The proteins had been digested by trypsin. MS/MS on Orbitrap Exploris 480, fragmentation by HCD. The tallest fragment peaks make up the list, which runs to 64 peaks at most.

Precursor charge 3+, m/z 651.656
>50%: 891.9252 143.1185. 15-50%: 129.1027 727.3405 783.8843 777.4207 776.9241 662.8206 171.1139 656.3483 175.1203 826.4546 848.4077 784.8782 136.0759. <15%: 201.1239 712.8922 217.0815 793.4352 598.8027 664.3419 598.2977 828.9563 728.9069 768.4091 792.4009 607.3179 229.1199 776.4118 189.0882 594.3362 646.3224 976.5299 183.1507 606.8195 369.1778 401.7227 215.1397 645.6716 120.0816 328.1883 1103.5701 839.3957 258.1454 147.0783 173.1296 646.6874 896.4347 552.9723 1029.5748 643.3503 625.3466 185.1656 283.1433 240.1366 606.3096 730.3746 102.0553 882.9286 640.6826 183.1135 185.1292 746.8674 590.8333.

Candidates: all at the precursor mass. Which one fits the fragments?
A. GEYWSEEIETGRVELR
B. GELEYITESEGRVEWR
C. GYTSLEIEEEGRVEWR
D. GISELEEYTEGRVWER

Candidate D.

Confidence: 99%
Interpreted peaks:
- E immonium, 102.0553
- Y immonium, 136.0759
- a2, 143.1185
- b2, 171.1139
- int IS-28, 173.1296
- y1, 175.1203
- int IS-18, 183.1135
- int SE-28, 189.0882
- int IS, 201.1239
- int SE, 217.0815
- b3-18, 240.1366
- b3, 258.1454
- b4-18, 369.1778
- y6^2, 401.7227
- y9^2, 598.2977
- y9^2 13C, 598.8027
- y10^2, 662.8206
- y11^2, 727.3405
- y12^2, 783.8843
- y13-18^2, 839.3957
- y13^2, 848.4077
- y14-18^2, 882.9286
- y14^2, 891.9252